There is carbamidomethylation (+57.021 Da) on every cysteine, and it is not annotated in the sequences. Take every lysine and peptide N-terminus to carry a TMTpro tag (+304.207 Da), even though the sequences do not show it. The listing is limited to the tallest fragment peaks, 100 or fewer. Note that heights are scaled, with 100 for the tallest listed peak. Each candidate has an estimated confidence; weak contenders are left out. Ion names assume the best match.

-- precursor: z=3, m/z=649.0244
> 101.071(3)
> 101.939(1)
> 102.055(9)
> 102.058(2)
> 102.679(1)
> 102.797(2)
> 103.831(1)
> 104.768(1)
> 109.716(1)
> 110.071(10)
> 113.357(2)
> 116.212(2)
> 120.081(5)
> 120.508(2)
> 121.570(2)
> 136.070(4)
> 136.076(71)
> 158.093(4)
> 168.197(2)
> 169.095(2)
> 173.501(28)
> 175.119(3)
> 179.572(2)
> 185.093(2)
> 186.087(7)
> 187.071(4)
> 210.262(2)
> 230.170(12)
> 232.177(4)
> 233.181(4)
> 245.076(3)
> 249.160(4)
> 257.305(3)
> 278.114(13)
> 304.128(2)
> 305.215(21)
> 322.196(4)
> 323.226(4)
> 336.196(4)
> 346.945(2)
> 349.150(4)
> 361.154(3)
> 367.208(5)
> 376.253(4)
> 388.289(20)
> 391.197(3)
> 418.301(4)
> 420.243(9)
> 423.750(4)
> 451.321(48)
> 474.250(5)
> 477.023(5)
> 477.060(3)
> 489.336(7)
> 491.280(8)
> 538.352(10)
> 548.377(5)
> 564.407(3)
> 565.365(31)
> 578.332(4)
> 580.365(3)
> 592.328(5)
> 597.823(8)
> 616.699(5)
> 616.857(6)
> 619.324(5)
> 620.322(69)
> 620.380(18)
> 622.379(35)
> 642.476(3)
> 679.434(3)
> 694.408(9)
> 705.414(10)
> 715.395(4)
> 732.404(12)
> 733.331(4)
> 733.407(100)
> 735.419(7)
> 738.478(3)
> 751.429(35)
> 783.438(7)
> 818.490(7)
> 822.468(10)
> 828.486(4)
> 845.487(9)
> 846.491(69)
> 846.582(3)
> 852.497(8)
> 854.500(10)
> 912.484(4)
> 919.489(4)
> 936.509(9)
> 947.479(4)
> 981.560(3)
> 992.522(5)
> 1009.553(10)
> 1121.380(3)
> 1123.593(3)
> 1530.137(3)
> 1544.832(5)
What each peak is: 451.321: y1 +K, 565.365: y2 +N, 694.408: y3 +E, 751.429: y4 +G, 822.468: y5 +A, 936.509: y6 +N, 420.243: b1 +D, 491.280: b2 +A, 620.322: b3 +Q(deam), 733.407: b4 +I, 846.491: b5 +L, 1009.553: b6 +Y, 1123.593: b7 +N, 919.489: y6-17, 597.823: y8-18(2+), 715.395: b4-18, 828.486: b5-18, 992.522: b6-17, 592.328: a3, 705.414: a4, 981.560: a6, 158.093: internal NA-28, 186.087: internal NA, 187.071: internal GE, 278.114: internal YN, 349.150: internal YNA, 391.197: internal LYN, 102.055: Imm-E, 136.076: Imm-Y, 305.215: cleaved tag
Peptide: DAQ(deam)ILYNAGENK (0.99)
PTMs: deamidation on Q3
Calculated mass: 1944.0450 Da
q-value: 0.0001
From protein: Annexin A3 (Anxa3, O35639)
Location: 178-189
Order not shown by the fragments: none

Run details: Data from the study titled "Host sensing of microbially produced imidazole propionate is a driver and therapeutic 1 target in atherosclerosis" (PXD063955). Species sampled: Mus musculus. Protease used: trypsin. Fragmentation was carried out by HCD, with Orbitrap Fusion as the instrument.